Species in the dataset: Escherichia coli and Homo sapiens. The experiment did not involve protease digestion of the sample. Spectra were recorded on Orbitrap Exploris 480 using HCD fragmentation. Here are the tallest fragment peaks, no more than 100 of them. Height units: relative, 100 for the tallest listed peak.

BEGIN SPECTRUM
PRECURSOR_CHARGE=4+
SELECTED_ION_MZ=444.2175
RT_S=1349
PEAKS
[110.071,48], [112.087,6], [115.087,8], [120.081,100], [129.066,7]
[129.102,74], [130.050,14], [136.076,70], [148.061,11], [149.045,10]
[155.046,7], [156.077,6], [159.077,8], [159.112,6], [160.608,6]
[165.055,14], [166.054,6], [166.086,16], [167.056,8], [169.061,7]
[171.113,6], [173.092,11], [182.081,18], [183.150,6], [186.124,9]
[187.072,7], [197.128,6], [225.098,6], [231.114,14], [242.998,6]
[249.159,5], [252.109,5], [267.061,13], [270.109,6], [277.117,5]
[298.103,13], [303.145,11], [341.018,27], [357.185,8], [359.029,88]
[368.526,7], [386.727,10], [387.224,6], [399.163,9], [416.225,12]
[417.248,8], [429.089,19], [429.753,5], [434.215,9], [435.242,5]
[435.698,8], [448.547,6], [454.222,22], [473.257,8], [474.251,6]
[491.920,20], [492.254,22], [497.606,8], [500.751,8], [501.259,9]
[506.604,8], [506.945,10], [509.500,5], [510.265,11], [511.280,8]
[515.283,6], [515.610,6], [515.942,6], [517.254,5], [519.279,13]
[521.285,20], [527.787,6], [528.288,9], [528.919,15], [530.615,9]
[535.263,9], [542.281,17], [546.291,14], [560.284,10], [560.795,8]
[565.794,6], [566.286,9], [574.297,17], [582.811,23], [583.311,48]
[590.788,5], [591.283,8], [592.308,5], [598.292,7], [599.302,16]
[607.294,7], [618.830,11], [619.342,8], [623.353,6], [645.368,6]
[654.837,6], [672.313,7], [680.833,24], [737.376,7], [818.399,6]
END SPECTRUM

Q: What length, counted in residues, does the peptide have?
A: Peptide length = 14 residues.

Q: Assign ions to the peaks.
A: 166.086 y1 | 303.145 y2 | 818.399 y6 | 542.281 y8++ | 599.302 y9++ | 680.833 y10++ | 454.222 y10+++ | 737.376 y11++ | 491.920 y11+++ | 590.788 y9-NH3++ | 155.046 b2-NH3 | 110.071 immonium H | 120.081 immonium F | 136.076 immonium Y | 492.254 y11+++ M+1

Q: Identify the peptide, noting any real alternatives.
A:
1. NGEIYNHKKMQQHF, confident, 99%

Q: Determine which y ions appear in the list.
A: y1, y2, y6, y8, y9, y10 and y11.